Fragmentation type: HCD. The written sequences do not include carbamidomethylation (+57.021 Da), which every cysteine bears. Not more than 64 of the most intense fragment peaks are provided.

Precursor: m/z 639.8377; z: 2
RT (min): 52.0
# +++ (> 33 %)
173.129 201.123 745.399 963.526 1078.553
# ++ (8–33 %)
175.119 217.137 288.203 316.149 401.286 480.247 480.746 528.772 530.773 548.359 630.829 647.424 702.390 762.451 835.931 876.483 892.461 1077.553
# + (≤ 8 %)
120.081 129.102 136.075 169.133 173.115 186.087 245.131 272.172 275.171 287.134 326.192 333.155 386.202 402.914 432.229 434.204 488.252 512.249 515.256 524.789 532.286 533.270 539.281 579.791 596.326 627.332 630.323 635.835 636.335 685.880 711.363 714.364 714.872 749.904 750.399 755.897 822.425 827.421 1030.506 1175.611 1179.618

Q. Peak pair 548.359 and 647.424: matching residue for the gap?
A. A residue mass of 99.068, that of valine (V), matches the observed gap of 99.065.

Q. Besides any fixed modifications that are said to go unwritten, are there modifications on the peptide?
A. Yes, as follows: deamidation on N3.

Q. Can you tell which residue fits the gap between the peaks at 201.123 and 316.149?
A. The separation is 115.026, consistent with asparagine (N) with deamidation at residue mass 115.027.

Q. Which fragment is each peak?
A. 120.081 F immonium, 173.129 a2, 175.119 y1, 201.123 b2, 288.203 y2, 316.149 b3, 401.286 y3, 530.773 y9-H2O²⁺, 548.359 y4, 596.326 y10²⁺, 630.829 precursor-H2O²⁺, 647.424 y5, 762.451 y6, 963.526 y8, 1078.553 y9

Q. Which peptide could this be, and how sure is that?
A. SLN[+0.9840]SNDVFLLR
Confidence: very strong

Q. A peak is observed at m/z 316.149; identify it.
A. m/z 316.149: b3, the first 3 residues (SLN), charge 1+.